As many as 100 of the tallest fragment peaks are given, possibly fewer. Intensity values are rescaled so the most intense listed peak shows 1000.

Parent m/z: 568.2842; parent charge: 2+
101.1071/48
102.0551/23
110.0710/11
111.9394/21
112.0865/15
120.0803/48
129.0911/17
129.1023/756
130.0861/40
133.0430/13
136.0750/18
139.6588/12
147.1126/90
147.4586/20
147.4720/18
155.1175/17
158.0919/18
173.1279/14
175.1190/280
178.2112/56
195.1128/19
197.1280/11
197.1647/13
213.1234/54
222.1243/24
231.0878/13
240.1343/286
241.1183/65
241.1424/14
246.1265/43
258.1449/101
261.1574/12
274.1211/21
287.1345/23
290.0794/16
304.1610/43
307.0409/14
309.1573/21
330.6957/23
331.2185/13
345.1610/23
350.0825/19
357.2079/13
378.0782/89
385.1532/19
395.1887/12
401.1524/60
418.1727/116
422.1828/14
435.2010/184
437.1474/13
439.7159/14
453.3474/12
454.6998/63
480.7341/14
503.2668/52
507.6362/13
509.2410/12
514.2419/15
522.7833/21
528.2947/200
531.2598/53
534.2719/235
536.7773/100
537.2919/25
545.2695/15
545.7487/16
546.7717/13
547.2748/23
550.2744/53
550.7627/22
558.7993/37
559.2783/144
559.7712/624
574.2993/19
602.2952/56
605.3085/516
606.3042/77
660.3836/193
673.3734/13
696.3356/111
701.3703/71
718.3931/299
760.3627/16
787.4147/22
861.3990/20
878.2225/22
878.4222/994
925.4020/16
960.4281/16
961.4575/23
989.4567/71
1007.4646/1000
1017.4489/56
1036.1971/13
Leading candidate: KEC[+57.0215]LAVMER
Confidence in the match: 0.99
Competing matches: none
Modified residues: carbamidomethylation on C3
Molecular formula: C46H82N14O15S2
Mass error: +1.1 ppm
Explained intensity: 68%
Observed mass: 1134.554 Da
Explained peaks: a1 101.1071, immonium E 102.0551, immonium R-NH3 112.0865, immonium C(cam) 133.0430, y1-NH3 158.0919, y1 175.1190, b2-H2O 240.1343, b2-NH3 241.1183, b2-H2O iso1 241.1424, int. C[+57.0215]L-CO 246.1265, b2 258.1449, int. C[+57.0215]L 274.1211, y2-NH3 287.1345, int. EC[+57.0215] 290.0794, y2 304.1610, int. C[+57.0215]LA 345.1610, b3-NH3 401.1524, b3 418.1727, y3 435.2010, y7 2+ 439.7159, a4 503.2668, b4 531.2598, y4 534.2719, precursor-H2O 2+ 559.2783, precursor-NH3 2+ 559.7712, a5 574.2993, b5 602.2952, y5 605.3085, y5 iso1 606.3042, a6 673.3734, b6 701.3703, y6 718.3931, y7-NH3 861.3990, y7 878.4222, b8 961.4575, y8-H2O 989.4567, y8 1007.4646

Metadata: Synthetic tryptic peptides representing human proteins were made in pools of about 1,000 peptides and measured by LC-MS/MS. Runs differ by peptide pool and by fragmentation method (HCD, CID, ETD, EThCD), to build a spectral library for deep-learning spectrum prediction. Sample details: run type: standard; material: synthetic tryptic peptide pool. Instrument and fragmentation method: Orbitrap Fusion ETD, HCD. The sample consists of synthetic peptides.